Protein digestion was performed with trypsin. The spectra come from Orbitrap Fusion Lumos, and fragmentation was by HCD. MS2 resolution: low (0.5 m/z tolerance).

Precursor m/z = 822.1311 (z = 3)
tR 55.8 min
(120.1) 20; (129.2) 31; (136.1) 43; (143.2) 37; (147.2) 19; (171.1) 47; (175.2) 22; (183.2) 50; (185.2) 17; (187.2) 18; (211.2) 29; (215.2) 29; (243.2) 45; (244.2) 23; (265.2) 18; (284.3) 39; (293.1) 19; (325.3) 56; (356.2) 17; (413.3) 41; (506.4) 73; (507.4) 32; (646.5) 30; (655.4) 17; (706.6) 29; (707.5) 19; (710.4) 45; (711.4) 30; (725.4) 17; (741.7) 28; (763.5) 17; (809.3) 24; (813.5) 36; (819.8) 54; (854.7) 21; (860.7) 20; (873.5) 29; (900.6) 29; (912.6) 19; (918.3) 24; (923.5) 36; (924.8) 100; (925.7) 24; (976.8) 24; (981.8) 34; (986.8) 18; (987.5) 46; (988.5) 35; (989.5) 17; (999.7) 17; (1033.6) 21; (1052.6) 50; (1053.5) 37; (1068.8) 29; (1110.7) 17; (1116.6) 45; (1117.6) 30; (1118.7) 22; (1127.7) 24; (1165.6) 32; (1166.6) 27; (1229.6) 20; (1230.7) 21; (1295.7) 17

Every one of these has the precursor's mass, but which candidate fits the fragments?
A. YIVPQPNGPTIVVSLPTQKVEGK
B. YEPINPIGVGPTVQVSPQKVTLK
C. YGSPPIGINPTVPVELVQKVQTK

Candidate B. The number of matched b and y ions is 2 for A, 11 for B and 3 for C.

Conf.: confident
Interpreted peaks:
129.2: y1-H2O
136.1: imm Y
147.2: y1
265.2: a2
293.1: b2
741.7: y14²⁺
809.3: b7-H2O
813.5: y7
819.8: y16²⁺
900.6: y8
924.8: y18²⁺
981.8: y19²⁺
999.7: y9
1052.6: b20²⁺
1110.7: y10-NH3
1127.7: y10